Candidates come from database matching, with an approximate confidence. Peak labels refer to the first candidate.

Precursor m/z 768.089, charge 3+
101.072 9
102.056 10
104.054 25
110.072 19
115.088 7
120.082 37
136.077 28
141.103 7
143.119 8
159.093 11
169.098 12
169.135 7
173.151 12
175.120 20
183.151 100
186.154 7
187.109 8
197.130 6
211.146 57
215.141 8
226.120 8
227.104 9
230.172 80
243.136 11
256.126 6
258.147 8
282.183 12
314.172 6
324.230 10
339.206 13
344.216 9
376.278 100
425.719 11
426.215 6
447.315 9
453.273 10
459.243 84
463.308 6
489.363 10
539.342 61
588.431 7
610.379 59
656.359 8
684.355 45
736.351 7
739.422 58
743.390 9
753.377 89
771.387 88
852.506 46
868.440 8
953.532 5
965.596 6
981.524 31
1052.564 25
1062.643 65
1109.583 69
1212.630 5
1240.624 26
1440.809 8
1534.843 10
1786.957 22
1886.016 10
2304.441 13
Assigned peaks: y1 at 376.278, y2 at 539.342, y3 at 610.379, y4 at 739.422, y5 at 852.506, y6 at 965.596, y7 at 1062.643, b1 at 344.216, b2 at 459.243, b4 at 684.355, b5 at 771.387, b6 at 868.440, b7 at 981.524, b8 at 1052.564, b9 at 1109.583, b10 at 1240.624, b5-H2O at 753.377, a4 at 656.359, a5 at 743.390, a7 at 953.532, a10 at 1212.630, PI-CO internal at 183.151, PI internal at 211.146, LE-CO internal at 215.141, PQ internal at 226.120, LE internal at 243.136, PIA internal at 282.183, LEA internal at 314.172, PIL internal at 324.230, PIAG internal at 339.206, PILE internal at 453.273, imm Q at 101.072, imm E at 102.056, imm M at 104.054, imm Y at 136.077, tag ion at 230.172
Rank 1: [TMT6plex]-NDPQSPIAGMPILEAYK[TMT6plex] (99%)
Calculated monoisotopic mass: 2301.2444 Da; Share of listed intensity explained: 81%; Backbone bonds with an ion: 15 of 16; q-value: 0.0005; Protein's organism: Cupriavidus necator; Order not fixed by the main ion series: P3-Q4

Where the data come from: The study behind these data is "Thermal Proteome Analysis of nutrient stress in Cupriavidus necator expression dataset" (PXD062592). Material from Cupriavidus necator H16 was analysed. Sample conditions: strain: H16; material: cells. The digest was prepared with trypsin. Mass spectrometer: Q Exactive. The software merged each recognised isotope cluster into one peak at charge 1.